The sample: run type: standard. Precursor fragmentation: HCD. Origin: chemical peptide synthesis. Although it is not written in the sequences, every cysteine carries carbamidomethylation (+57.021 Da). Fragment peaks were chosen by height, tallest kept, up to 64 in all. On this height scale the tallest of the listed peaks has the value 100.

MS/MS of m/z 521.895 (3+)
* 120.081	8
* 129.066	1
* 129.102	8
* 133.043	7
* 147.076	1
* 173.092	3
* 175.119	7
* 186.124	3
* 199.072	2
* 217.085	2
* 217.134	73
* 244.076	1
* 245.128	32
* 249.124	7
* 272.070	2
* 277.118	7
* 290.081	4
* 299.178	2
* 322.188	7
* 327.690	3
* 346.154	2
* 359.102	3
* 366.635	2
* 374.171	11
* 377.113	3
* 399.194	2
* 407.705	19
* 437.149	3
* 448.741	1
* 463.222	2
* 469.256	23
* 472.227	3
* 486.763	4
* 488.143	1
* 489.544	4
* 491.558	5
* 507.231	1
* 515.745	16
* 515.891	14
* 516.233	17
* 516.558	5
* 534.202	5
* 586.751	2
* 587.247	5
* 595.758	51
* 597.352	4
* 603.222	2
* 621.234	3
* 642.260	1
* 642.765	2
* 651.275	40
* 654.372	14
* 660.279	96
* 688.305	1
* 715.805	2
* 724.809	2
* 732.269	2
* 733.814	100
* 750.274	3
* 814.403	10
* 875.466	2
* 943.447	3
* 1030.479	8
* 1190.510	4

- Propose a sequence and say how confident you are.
  PFECSECGKFFR
Confidence: 0.99

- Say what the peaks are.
  - 120.08: Imm-F
- 133.04: Imm-C(cam)
- 175.12: y1
- 186.12: int GK
- 217.13: a2
- 245.13: b2
- 249.12: int FE-CO
- 272.07: int EC-H2O
- 277.12: int FE
- 290.08: int EC
- 299.18: y4^2
- 322.19: y2
- 327.69: y5^2
- 346.15: int CGK
- 359.10: int ECS-H2O
- 374.17: b3
- 377.11: int ECS
- 399.19: y6-NH3^2
- 407.71: y6^2
- 437.15: int FEC
- 463.22: y7-H2O^2
- 469.26: y3
- 472.23: y7^2
- 489.54: y11^3
- 507.23: y8-NH3^2
- 515.75: y8^2
- 515.89: precursor-H2O^3
- 534.20: b4
- 586.75: y9-H2O^2
- 587.25: y9-NH3^2
- 595.76: y9^2
- 597.35: y4
- 603.22: b5-H2O
- 621.23: b5
- 651.28: y10-H2O^2
- 654.37: y5
- 660.28: y10^2
- 724.81: y11-H2O^2
- 732.27: b6-H2O
- 733.81: y11^2
- 750.27: b6
- 814.40: y6
- 943.45: y7
- 1030.48: y8
- 1190.51: y9